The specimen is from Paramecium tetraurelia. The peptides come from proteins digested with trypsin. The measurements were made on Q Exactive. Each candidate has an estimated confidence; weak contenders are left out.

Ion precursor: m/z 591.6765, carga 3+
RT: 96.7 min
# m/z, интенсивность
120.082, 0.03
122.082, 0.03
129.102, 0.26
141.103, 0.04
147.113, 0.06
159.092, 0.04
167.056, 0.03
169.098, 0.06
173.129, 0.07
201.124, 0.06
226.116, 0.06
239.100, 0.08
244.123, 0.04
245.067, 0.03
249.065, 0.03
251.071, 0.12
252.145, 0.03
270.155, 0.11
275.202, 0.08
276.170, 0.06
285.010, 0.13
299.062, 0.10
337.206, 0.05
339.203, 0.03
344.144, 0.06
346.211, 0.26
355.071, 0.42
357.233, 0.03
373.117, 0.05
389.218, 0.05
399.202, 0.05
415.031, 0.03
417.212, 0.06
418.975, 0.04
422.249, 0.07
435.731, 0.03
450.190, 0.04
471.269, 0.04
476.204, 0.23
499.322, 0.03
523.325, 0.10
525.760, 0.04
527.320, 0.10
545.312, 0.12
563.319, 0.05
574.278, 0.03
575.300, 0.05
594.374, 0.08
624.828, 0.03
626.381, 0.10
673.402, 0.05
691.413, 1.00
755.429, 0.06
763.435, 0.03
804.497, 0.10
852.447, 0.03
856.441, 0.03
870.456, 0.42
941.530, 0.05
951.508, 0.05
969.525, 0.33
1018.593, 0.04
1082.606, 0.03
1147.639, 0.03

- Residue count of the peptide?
  Number of residues: 16.

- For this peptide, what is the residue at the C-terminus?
  Lysine, i.e. K.

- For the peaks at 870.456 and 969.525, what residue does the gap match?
  Measured gap 99.069 versus residue mass 99.068: a match to valine (V).

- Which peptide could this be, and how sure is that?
  DKLGIVEDVIPATFKK
How sure: confident, 99%

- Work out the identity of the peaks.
  147.113 y1+ | 523.325 y4+ | 691.413 y6+ | 346.211 y6++ | 804.497 y7+ | 1018.593 y9+ | 1147.639 y10+ | 527.320 b5+ | 626.381 b6+ | 755.429 b7+ | 870.456 b8+ | 435.731 b8++ | 969.525 b9+ | 1082.606 b10+ | 129.102 y1-H2O+ | 673.402 y6-H2O+ | 337.206 y6-H2O++ | 226.116 b2-H2O+ | 339.203 b3-H2O+ | 852.447 b8-H2O+ | 951.508 b9-H2O+ | 499.322 a5+ | 941.530 a9+ | 141.103 int. PA-CO | 169.098 int. PA | 276.170 int. FK | 344.144 int. VED | 417.212 int. PATF | 545.312 int. PATFK | 120.082 imm. F